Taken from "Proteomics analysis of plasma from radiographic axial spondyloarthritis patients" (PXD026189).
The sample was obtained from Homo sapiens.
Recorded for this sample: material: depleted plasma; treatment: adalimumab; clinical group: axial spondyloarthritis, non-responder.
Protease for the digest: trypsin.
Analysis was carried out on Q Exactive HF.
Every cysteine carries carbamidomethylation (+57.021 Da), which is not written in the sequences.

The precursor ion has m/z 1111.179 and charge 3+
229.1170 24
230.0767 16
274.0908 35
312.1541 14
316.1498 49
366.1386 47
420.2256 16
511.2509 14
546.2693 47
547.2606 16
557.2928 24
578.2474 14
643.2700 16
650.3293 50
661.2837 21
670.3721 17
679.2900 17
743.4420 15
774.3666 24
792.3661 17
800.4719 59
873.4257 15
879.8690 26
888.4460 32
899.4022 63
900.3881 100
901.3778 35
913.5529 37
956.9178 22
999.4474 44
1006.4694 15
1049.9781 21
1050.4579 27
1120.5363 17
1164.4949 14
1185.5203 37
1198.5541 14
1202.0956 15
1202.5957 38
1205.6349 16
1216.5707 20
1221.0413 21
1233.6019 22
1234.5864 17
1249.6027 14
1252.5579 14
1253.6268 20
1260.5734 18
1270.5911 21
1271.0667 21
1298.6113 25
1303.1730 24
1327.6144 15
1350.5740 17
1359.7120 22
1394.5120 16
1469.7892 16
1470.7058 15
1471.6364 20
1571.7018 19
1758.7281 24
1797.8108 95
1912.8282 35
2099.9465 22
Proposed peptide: SLDFN(+0.98)TLVDNISVDPETGDLWVGCHPNGMK - confident
Calculated mass: 3330.5173 Da | Protein: Serum paraoxonase/arylesterase 1 (PON1, P27169) | Taxon: Homo sapiens | Residues whose order the peaks leave open: S1-D3, F4-N5, N10-I11, S12-V13, P15-E16, T17-D19, G23-H25, P26-K30
Fragment ions:
| m/z | ion |
|---|---|
| 229.1170 | int(LD) |
| 230.0767 | int(DN) |
| 312.1541 | int(VDP) |
| 316.1498 | b3+ |
| 546.2693 | y5+ |
| 578.2474 | b5+ |
| 661.2837 | b6-H2O+ |
| 679.2900 | b6+ |
| 774.3666 | b7-H2O+ |
| 792.3661 | b7+ |
| 873.4257 | b8-H2O+ |
| 899.4022 | y16++ |
| 900.3881 | y8+ |
| 956.9178 | y17++ |
| 999.4474 | y9+ |
| 1006.4694 | b9+ |
| 1049.9781 | y19++ |
| 1185.5203 | y10+ |
| 1216.5707 | b11-NH3+ |
| 1221.0413 | y22++ |
| 1233.6019 | b11+ |
| 1270.5911 | y23++ |
| 1298.6113 | y11+ |
| 1571.7018 | y14+ |
| 1797.8108 | y16+ |
| 1912.8282 | y17+ |